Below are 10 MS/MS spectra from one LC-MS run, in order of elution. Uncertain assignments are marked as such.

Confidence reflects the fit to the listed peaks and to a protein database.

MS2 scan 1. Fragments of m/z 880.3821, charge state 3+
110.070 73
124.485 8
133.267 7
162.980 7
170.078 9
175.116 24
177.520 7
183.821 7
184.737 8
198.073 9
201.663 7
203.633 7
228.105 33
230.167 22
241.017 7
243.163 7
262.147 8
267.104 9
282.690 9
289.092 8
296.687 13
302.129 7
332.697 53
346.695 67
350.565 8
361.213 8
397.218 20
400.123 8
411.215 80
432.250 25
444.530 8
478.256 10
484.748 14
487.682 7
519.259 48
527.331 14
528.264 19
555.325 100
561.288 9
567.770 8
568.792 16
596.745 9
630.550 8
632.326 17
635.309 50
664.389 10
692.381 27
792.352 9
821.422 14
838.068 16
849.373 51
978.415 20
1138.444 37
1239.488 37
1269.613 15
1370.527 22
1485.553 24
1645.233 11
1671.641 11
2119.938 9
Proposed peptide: (tmt)-PK(succ)HEFSVDMTC(cam)EGC(cam)AEAVSR (0.90)
Mods: a TMT 6/10/11-plex tag on the N-terminus, succinylation on K2, carbamidomethylation on C11 and carbamidomethylation on C14
Backbone bonds with an ion: 18 of 19
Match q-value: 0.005
From protein: Copper transport protein ATOX1 (Atox1, O08997)
Location: 2-21
Fragment ions: 110.070 (imm(H)); 175.116 (y1); 230.167 (cleaved tag); 262.147 (y2); 267.104 (int(HE)); 289.092 (int(GC(cam)A)); 302.129 (int(SVD)); 346.695 (b3^2); 361.213 (y3); 411.215 (b4^2); 432.250 (y4); 484.748 (b5^2); 519.259 (b6-H2O^2); 527.331 (a2); 528.264 (b6^2); 555.325 (b2); 561.288 (y5); 568.792 (b7-H2O^2); 632.326 (y6); 635.309 (b8^2); 664.389 (a3); 692.381 (b3); 792.352 (y7); 821.422 (b4); 849.373 (y8); 978.415 (y9); 1138.444 (y10); 1239.488 (y11); 1269.613 (b8); 1370.527 (y12); 1485.553 (y13); 1671.641 (y15)

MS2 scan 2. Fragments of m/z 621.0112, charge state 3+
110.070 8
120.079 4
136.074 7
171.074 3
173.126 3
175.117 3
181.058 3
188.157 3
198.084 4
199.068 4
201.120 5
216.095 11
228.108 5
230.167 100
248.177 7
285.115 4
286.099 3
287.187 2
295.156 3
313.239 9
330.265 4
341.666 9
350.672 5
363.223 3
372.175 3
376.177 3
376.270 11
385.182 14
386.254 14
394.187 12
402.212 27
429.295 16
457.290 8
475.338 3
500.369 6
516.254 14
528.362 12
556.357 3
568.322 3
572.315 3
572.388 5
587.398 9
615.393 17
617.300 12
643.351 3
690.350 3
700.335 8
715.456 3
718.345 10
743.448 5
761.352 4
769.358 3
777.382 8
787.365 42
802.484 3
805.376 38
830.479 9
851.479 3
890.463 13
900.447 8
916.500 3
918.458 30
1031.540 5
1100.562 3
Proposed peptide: (tmt)-GNN(-nh3)TTSLLSQSVAK(tmt) (0.20) or (tmt)-GN(-nh3)NTTSLLSQSVAK(tmt) (0.15) or other (0.65)
Fragment ions (first sequence): 230.167 (cleaved tag); 287.187 (b1); 376.270 (y1); 429.295 (y2-H2O); 528.362 (y3-H2O); 615.393 (y4-H2O); 700.335 (b5); 743.448 (y5-H2O); 769.358 (b6-H2O); 787.365 (b6); 830.479 (y6-H2O); 900.447 (b7); 1100.562 (b9)

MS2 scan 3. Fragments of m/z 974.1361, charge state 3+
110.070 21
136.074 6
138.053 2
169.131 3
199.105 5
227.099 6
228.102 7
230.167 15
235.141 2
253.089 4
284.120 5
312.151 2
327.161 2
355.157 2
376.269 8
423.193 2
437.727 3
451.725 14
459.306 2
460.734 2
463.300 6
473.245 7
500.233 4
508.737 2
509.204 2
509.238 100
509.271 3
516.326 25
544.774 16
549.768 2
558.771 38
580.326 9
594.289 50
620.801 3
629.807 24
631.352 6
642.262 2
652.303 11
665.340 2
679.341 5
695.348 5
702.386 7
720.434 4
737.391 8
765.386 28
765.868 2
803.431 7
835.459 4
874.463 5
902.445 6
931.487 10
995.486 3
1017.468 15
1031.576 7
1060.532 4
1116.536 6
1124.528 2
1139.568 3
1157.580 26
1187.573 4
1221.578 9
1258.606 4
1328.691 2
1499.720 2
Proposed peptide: (tmt)-DYSGLHDVAAVGDGLPEGATAN(deam)GM(ox)K(tmt) (0.99)
Mods: a TMT 6/10/11-plex tag on the N-terminus, deamidation on N22, oxidation on M24 and a TMT 6/10/11-plex tag on K25
Backbone bonds with an ion: 14 of 24
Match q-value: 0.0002
From protein: Solute carrier family 22 member 23 (Slc22a23, Q3UHH2)
Location: 663-687
Fragment ions: 110.070 (imm(H)); 136.074 (imm(Y)); 199.105 (int(PE-CO)); 227.099 (int(PE)); 230.167 (cleaved tag); 253.089 (int(HD)); 284.120 (int(PEG)); 355.157 (int(PEGA)); 376.269 (y1); 423.193 (int(GLHD)); 451.725 (b6^2); 459.306 (y2-CH4SO); 460.734 (y7-H2O^2); 500.233 (b7-H2O^2); 509.238 (b7^2); 516.326 (y3-CH4SO); 549.768 (b8-H2O^2); 558.771 (b8^2); 580.326 (y3); 594.289 (b9^2); 620.801 (b10-H2O^2); 629.807 (b10^2); 631.352 (y4-CH4SO); 652.303 (b4); 679.341 (b11^2); 695.348 (y4); 702.386 (y5-CH4SO); 737.391 (a5); 765.386 (b5); 803.431 (y6-CH4SO); 902.445 (b6); 931.487 (y8-CH4SO); 995.486 (y8); 1017.468 (b7); 1060.532 (y9-CH4SO); 1116.536 (b8); 1124.528 (y9); 1157.580 (y10-CH4SO); 1187.573 (b9); 1221.578 (y10); 1258.606 (b10)

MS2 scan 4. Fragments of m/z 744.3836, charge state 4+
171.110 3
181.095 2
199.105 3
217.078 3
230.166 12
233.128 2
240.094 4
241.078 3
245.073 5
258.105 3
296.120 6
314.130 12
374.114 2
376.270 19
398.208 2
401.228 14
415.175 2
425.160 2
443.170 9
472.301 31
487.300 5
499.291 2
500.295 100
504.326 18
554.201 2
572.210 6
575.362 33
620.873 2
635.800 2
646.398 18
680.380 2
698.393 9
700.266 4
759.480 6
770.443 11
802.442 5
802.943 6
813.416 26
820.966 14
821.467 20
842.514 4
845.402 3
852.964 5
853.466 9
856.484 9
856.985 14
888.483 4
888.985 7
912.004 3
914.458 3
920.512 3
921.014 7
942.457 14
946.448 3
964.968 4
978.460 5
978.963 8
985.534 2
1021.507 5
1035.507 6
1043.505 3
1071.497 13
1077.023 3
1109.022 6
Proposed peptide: (tmt)-GGGVPTDEEQATGLEREIM(ox)IAAQK(tmt) (0.99)
Mods: a TMT 6/10/11-plex tag on the N-terminus, oxidation on M19 and a TMT 6/10/11-plex tag on K24
Backbone bonds with an ion: 15 of 23
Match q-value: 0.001
Fragment ions: 171.110 (int(GL)); 181.095 (int(PT-H2O)); 199.105 (int(PT)); 217.078 (int(TD)); 230.166 (cleaved tag); 240.094 (int(EQ-H2O)); 245.073 (int(DE)); 258.105 (int(EQ)); 296.120 (int(PTD-H2O)); 314.130 (int(PTD)); 374.114 (int(DEE)); 376.270 (y1); 401.228 (b3); 443.170 (int(PTDE)); 472.301 (a4); 487.300 (y2-NH3); 500.295 (b4); 504.326 (y2); 572.210 (int(PTDEE)); 575.362 (y3); 646.398 (y4); 680.380 (b6-H2O); 698.393 (b6); 700.266 (int(PTDEEQ)); 759.480 (y5); 770.443 (y12-CH4SO^2); 802.442 (y12^2); 802.943 (y12^2 13C); 813.416 (b7); 820.966 (y13-CH4SO^2); 821.467 (y13-CH4SO^2 13C); 842.514 (y6-CH4SO); 852.964 (y13^2); 853.466 (y13^2 13C); 856.484 (y14-CH4SO^2); 856.985 (y14-CH4SO^2 13C); 888.483 (y14^2); 888.985 (y14^2 13C); 914.458 (a8); 942.457 (b8); 978.460 (b17^2); 978.963 (b17^2 13C); 1043.505 (a9); 1071.497 (b9)

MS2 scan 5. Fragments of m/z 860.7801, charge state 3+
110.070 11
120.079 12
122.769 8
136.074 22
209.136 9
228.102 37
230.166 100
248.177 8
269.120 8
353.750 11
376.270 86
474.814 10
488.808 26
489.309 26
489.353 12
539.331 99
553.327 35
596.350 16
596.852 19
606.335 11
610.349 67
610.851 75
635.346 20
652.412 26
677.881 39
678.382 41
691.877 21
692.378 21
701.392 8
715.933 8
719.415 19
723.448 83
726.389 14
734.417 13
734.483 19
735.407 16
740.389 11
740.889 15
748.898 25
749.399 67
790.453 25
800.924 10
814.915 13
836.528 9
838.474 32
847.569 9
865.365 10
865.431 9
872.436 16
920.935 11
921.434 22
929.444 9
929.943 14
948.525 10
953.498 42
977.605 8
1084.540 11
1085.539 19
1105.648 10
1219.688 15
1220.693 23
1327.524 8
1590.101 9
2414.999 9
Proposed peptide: (tmt)-FK(tmt)LEENYNMN(deam)DALYK(tmt) (0.99)
Mods: a TMT 6/10/11-plex tag on the N-terminus, a TMT 6/10/11-plex tag on K2, deamidation on N10 and a TMT 6/10/11-plex tag on K15
Backbone bonds with an ion: 13 of 14
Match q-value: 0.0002
Fragment ions: 120.079 (imm(F)); 136.074 (imm(Y)); 230.166 (cleaved tag); 376.270 (y1); 488.808 (b4^2); 489.309 (b4^2 13C); 539.331 (y2); 553.327 (b5^2); 610.349 (b6^2); 610.851 (b6^2 13C); 652.412 (y3); 691.877 (b7^2); 692.378 (b7^2 13C); 723.448 (y4); 734.483 (b2); 740.389 (b8-NH3^2); 740.889 (b8-NH3^2 13C); 748.898 (b8^2); 838.474 (y5); 847.569 (b3); 920.935 (b11-NH3^2); 921.434 (b11-NH3^2 13C); 929.444 (b11^2); 929.943 (b11^2 13C); 953.498 (y6); 1084.540 (y7); 1105.648 (b5); 1219.688 (b6)

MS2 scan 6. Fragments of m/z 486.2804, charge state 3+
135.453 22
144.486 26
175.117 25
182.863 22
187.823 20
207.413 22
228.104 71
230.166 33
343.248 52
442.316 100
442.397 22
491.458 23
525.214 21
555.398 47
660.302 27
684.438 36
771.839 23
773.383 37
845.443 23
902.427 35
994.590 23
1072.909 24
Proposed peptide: (tmt)-LVLELS(-h2o)GEMVR (0.65) or (tmt)-LVLELSGE(-h2o)MVR (0.20) or other (0.15)
From protein: NADH dehydrogenase [ubiquinone] iron-sulfur protein 2, mitochondrial (Ndufs2, Q91WD5)
Location: 97-107
Fragment ions (first sequence): 175.117 (y1); 230.166 (cleaved tag); 343.248 (b1); 442.316 (b2); 555.398 (b3); 660.302 (y6); 684.438 (b4); 773.383 (y7); 902.427 (y8)

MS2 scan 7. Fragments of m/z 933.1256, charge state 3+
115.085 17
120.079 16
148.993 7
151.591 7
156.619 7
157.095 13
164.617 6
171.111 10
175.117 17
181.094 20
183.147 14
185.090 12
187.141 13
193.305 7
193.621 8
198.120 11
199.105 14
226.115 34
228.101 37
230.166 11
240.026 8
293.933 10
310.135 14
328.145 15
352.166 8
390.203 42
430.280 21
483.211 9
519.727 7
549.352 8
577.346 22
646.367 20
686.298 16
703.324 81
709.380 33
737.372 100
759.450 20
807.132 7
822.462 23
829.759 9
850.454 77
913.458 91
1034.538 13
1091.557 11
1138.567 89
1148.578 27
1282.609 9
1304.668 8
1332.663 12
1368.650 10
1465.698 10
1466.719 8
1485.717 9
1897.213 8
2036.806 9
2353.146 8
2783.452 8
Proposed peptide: (tmt)-SLFC(cam)LPSGGPSPTEPQPLPTN(deam)SQR (0.98)
Mods: a TMT 6/10/11-plex tag on the N-terminus, carbamidomethylation on C4 and deamidation on N21
Backbone bonds with an ion: 14 of 23
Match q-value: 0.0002
From protein: Family with sequence similarity 124, member A (Fam124a, D3Z5V4)
Location: 356-379
Fragment ions: 120.079 (imm(F)); 157.095 (int(PS-CO)); 171.111 (int(PT-CO)); 175.117 (y1); 181.094 (int(PT-H2O)); 185.090 (int(PS)); 198.120 (int(PQ-CO)); 199.105 (int(PT)); 226.115 (int(PQ)); 230.166 (cleaved tag); 310.135 (int(PTE-H2O)); 328.145 (int(PTE)); 352.166 (y6^2); 390.203 (y3); 430.280 (b2); 483.211 (int(PSGGPS)); 549.352 (a3); 577.346 (b3); 686.298 (y6-NH3); 703.324 (y6); 709.380 (a4); 737.372 (b4); 822.462 (a5); 850.454 (b5); 913.458 (y8); 1034.538 (b7); 1091.557 (b8); 1138.567 (y10); 1148.578 (b9); 1304.668 (a11); 1332.663 (b11); 1368.650 (y12); 1465.698 (y13)

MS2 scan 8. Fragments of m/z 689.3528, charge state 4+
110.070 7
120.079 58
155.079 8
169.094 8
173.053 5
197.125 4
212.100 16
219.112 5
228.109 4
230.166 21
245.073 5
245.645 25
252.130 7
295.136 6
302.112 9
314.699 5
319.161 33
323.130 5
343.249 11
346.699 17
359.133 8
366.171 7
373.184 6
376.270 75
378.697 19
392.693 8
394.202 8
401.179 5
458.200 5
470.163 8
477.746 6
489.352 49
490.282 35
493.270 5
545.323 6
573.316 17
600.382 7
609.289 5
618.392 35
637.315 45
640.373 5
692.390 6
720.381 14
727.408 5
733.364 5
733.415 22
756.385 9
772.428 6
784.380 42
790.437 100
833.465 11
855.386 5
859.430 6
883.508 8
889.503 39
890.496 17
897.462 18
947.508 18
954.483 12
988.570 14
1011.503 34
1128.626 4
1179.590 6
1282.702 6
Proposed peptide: (tmt)-IMM(diox)FIGGPATQGPGM(ox)VVGDELK(tmt) (0.40) or (tmt)-IM(diox)MFIGGPATQGPGM(ox)VVGDELK(tmt) (0.30) or (tmt)-IM(diox)MFIGGPATQGP(ox)GMVVGDELK(tmt) (0.15)
From protein: Protein transport protein Sec23A (Sec23a, Q01405)
Location: 286-307
Fragment ions (first sequence): 120.079 (imm(F)); 155.079 (int(GP)); 169.094 (int(PA)); 173.053 (int(GD)); 212.100 (int(GGP)); 230.166 (cleaved tag); 245.073 (int(DE)); 302.112 (int(PGM(ox))); 343.249 (b1); 359.133 (int(GPGM(ox))); 376.270 (y1); 401.179 (int(PGM(ox)V)); 489.352 (y2); 600.382 (y3-H2O); 618.392 (y3); 637.315 (b3); 733.415 (y4); 756.385 (a4); 772.428 (y5-H2O); 784.380 (b4); 790.437 (y5); 889.503 (y6); 897.462 (b5); 954.483 (b6); 988.570 (y7); 1011.503 (b7); 1128.626 (y9-CH4SO); 1179.590 (b9); 1282.702 (y11-CH4SO)

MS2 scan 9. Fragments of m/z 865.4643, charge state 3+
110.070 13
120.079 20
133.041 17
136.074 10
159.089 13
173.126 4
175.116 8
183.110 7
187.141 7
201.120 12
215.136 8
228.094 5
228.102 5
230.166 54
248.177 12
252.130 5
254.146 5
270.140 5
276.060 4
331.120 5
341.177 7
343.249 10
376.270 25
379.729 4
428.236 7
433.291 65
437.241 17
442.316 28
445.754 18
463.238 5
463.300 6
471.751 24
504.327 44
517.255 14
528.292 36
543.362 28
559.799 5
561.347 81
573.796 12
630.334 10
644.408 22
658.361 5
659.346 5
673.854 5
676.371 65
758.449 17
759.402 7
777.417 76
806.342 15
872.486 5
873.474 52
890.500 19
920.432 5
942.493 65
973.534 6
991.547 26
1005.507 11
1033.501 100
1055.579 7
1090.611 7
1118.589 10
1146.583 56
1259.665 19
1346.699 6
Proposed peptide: (tmt)-LVTTNDC(cam)ILSSAVTLTN(deam)GAGK(tmt) (0.99)
Mods: a TMT 6/10/11-plex tag on the N-terminus, carbamidomethylation on C7, deamidation on N17 and a TMT 6/10/11-plex tag on K21
Backbone bonds with an ion: 19 of 20
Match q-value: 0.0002
From protein: Protein phosphatase 1 regulatory subunit 21 (Ppp1r21, Q3TDD9)
Location: 462-482
Fragment ions: 133.041 (imm(C(cam))); 173.126 (int(VT-CO)); 183.110 (int(VT-H2O)); 187.141 (int(TL-CO)); 201.120 (int(VT)); 215.136 (int(TL)); 230.166 (cleaved tag); 276.060 (int(DC(cam))); 331.120 (int(TND)); 343.249 (b1); 376.270 (y1); 433.291 (y2); 437.241 (y7-NH3^2); 442.316 (b2); 445.754 (y7^2); 504.327 (y3); 543.362 (b3); 561.347 (y4); 644.408 (b4); 659.346 (y5-NH3); 676.371 (y5); 758.449 (b5); 759.402 (y6-H2O); 777.417 (y6); 872.486 (y7-H2O); 873.474 (b6); 890.500 (y7); 973.534 (y8-H2O); 991.547 (y8); 1005.507 (a7); 1033.501 (b7); 1090.611 (y9); 1118.589 (a8); 1146.583 (b8); 1259.665 (b9); 1346.699 (b10)

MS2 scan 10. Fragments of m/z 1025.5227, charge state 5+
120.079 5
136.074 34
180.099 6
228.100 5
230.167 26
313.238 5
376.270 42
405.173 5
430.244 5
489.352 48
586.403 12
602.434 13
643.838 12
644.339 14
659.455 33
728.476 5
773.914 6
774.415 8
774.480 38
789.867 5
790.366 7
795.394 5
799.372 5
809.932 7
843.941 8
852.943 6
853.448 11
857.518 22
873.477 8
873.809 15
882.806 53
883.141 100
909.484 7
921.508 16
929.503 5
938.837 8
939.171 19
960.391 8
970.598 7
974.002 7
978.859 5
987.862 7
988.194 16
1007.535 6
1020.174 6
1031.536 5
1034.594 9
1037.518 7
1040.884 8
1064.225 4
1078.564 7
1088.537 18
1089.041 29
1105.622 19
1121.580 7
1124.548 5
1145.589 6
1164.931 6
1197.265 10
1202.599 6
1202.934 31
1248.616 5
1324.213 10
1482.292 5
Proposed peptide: (tmt)-AESLQVTRGDFLASLENDIK(tmt)PAFGTNQEDYASYIM(ox)N(deam)GIIK(tmt) (0.90)
Mods: a TMT 6/10/11-plex tag on the N-terminus, a TMT 6/10/11-plex tag on K20, oxidation on M35, deamidation on N36 and a TMT 6/10/11-plex tag on K40
Backbone bonds with an ion: 19 of 39
From protein: Vesicle-fusing ATPase (Nsf, P46460)
Location: 470-509
Fragment ions: 120.079 (imm(F)); 136.074 (imm(Y)); 230.167 (cleaved tag); 376.270 (y1); 430.244 (b2); 489.352 (y2); 602.434 (y3); 643.838 (b10^2); 644.339 (b10^2 13C); 659.455 (y4); 773.914 (b12^2); 774.415 (b12^2 13C); 774.480 (y5); 843.941 (b14-H2O^2); 852.943 (b14^2); 853.448 (b14^2 13C); 857.518 (y6-CH4SO); 882.806 (b20^3); 883.141 (b20^3 13C); 909.484 (b15^2); 921.508 (y6); 938.837 (b22^3); 939.171 (b22^3 13C); 970.598 (y7-CH4SO); 974.002 (b16^2); 987.862 (b23^3); 988.194 (b23^3 13C); 1034.594 (y7); 1078.564 (b26^3); 1088.537 (b18^2); 1089.041 (b18^2 13C); 1202.599 (b29^3)

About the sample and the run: The sample under study is from Mus musculus. Digestion: trypsin. Fragment spectra were generated by HCD and measured on Orbitrap Exploris 240.